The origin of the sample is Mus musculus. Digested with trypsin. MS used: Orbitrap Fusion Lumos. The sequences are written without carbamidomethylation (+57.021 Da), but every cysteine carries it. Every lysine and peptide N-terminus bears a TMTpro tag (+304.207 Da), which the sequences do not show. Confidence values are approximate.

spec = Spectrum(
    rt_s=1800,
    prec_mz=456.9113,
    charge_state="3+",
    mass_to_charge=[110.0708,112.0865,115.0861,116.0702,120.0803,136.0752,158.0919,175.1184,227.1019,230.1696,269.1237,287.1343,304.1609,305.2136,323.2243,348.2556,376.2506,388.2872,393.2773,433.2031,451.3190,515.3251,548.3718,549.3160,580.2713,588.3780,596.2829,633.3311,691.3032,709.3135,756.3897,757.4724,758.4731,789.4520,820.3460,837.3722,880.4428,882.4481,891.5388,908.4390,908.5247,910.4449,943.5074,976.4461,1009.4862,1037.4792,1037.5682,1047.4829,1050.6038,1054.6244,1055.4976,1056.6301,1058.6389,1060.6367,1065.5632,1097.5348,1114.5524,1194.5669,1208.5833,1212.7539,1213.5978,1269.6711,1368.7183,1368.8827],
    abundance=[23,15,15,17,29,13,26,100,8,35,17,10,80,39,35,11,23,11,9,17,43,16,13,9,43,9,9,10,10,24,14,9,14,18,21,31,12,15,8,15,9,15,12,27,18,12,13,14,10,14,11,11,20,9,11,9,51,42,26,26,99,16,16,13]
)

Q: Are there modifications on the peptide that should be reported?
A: No, there is none to report.

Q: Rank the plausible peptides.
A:
  ARQEFEER	99%

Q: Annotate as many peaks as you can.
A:
y1 175.1184
y2 304.1609
y4 580.2713
intact tag 305.2136
y6 837.3722
immonium F 120.0803
y7-NH3 976.4461
y1-NH3 158.0919
y5 709.3135
b1 376.2506
y6-NH3 820.3460
b4 789.4520
y3 433.2031
b2-NH3 515.3251
precursor 1368.7183
immonium R-NH3 112.0865
a6 1037.5682
a1 348.2556
b6 1065.5632
y2-NH3 287.1343
y5-H2O 691.3032

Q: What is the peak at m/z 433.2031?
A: It is y3 at m/z 433.2031: the last 3 residues (EER), charge 1+.

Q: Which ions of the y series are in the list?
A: y1, y2, y3, y4, y5 and y6.